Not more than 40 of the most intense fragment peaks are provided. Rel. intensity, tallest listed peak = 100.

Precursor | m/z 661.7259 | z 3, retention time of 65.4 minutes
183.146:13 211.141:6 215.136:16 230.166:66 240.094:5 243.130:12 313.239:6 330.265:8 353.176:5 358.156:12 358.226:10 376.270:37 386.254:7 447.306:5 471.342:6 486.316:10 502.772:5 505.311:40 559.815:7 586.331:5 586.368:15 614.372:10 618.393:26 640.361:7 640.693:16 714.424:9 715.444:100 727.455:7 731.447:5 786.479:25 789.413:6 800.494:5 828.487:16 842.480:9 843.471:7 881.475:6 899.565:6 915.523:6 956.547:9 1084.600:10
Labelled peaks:
* 715.444 = y4
* 230.166 = cleaved tag
* 505.311 = y2
* 376.270 = y1
* 618.393 = y3
* 786.479 = y5
* 828.487 = b5
* 215.136 = a2
* 586.368 = int(DLK(+229.16))
* 183.146 = int(PL-CO)
* 358.156 = b3
* 243.130 = b2
* 358.226 = y4^2
* 1084.600 = b7
* 486.316 = int(K(+229.16)Q)
* 614.372 = int(K(+229.16)QQ)
* 714.424 = int(DLK(+229.16)Q)
* 956.547 = b6
* 727.455 = int(LK(+229.16)QQ)
* 211.141 = int(PL)
* 471.342 = int(LK(+229.16))
* 899.565 = y6
* 800.494 = a5
Top candidate: LEDLK(+229.16)QQLAPLEK(+229.16)
Chance of being right: 99%
Monoisotopic mass: 1982.1818 Da; Error: -13.0 ppm; Backbone bonds with an ion: 10 of 12; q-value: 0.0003; Precursor neutral mass: 1982.156 Da

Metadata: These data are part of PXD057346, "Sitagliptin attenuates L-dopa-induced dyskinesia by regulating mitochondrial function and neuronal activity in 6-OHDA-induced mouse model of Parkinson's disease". Biological source: Mus musculus. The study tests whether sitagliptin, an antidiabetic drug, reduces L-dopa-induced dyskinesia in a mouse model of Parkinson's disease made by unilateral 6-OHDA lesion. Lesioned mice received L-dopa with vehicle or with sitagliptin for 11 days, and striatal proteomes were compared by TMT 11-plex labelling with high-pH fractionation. Recorded for this sample: run type: fraction series; material: striatum; mixed conditions: vehicle + L-dopa and sitagliptin + L-dopa; fraction: fraction 01. Proteins were subjected to digestion with trypsin. The instrument was Orbitrap Exploris 240, and the fragmentation method was HCD.